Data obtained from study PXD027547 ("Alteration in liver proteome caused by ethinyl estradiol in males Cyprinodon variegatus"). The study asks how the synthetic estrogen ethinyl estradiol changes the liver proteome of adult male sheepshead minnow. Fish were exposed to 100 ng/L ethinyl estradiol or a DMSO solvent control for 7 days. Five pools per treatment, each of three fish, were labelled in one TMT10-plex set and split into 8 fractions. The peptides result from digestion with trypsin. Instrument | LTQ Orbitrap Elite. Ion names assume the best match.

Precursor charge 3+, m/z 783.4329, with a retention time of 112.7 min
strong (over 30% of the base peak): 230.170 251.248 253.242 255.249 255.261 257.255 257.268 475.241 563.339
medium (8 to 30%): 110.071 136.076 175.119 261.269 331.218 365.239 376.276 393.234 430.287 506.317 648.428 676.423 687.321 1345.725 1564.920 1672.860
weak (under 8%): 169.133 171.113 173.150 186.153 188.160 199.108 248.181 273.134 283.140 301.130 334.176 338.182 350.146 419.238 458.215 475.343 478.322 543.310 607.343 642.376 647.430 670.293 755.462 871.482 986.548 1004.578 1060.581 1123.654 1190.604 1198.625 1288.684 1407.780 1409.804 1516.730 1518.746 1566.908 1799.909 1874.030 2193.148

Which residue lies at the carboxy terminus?
Arginine, R.

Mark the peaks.
| m/z | ion |
|---|---|
| 110.071 | H immonium |
| 136.076 | Y immonium |
| 175.119 | y1 |
| 230.170 | tag ion |
| 338.182 | y2 |
| 350.146 | internal PDH |
| 365.239 | a1 |
| 393.234 | b1 |
| 458.215 | y3-NH3 |
| 475.241 | y3 |
| 478.322 | a2 |
| 506.317 | b2 |
| 563.339 | b3 |
| 648.428 | a4 |
| 670.293 | y5-NH3 |
| 676.423 | b4 |
| 687.321 | y5 |
| 755.462 | b5-H2O |
| 1060.581 | b8 |
| 1345.725 | y9 |
| 1672.860 | y12 |
| 1874.030 | b13 |

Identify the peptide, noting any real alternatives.
(tmt)-YLGLPTEGPFK(tmt)PDHYR
Reliability: 0.99

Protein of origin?
adenosylhomocysteinase (A0A3Q2DK66), residues 417 to 432.